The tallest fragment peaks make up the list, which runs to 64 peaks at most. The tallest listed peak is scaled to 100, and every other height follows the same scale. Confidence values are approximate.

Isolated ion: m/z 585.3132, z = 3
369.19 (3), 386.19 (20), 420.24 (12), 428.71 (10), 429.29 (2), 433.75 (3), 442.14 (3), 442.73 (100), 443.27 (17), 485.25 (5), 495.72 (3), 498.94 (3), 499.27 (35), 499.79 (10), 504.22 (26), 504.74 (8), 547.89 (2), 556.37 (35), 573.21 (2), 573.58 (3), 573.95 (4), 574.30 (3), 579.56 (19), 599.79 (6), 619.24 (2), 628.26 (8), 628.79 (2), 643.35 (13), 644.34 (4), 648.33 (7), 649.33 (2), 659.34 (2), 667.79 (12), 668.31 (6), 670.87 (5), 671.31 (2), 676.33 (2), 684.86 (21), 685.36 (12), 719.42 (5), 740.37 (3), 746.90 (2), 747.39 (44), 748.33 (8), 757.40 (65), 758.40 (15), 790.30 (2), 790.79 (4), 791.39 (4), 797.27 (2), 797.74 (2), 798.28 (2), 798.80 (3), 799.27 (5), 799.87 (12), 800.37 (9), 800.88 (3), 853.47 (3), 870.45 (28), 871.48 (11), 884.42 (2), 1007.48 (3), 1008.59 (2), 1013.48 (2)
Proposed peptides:
- [+304.2071]-DNGGVHINSGIPNR: confident, 99%
Precursor mass error: -0.8 ppm; Cleavages seen: 9 of 13; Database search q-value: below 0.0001; Precursor neutral mass: 1752.918 Da; Residues whose order the peaks leave open: N2-G4, P12-R14
Matched peaks: y3 +PNR 386.19; y4 +I 499.27; y5 +G 556.37; y6 +S 643.35; y7 +N 757.40; y8 +I 870.45; y9 +H 1007.48; y9 2+ 504.22; y13 2+ 667.79; b1 +[+304.2071]-D 420.24; b4 +NGG 648.33; b5 +V 747.39; b6 +H 884.42; b6 2+ 442.73; b9 2+ +INS 599.79; b10 2+ +G 628.26; b11 2+ +I 684.86; y3-NH3 369.19; y7-NH3 740.37; y8-NH3 853.47; b3-NH3 574.30; a5 719.42; precursor-H2O 3+ 579.56; y6 isotope 644.34; b4 isotope 649.33; b5 isotope 748.33; y7 isotope 758.40; y8 isotope 871.48; y9 isotope 1008.59

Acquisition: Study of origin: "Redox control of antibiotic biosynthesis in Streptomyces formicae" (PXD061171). The biological source of the sample is Streptomyces formicae. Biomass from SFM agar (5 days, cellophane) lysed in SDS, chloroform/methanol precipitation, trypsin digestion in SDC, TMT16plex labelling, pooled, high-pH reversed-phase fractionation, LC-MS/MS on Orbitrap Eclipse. Recorded for this sample: material: whole-cell biomass; medium: SFM agar; time: 5 days growth. enzyme=trypsin. Instrument and fragmentation method: Orbitrap Eclipse, CID. Low-resolution MS/MS; allow 0.5 m/z on fragment masses.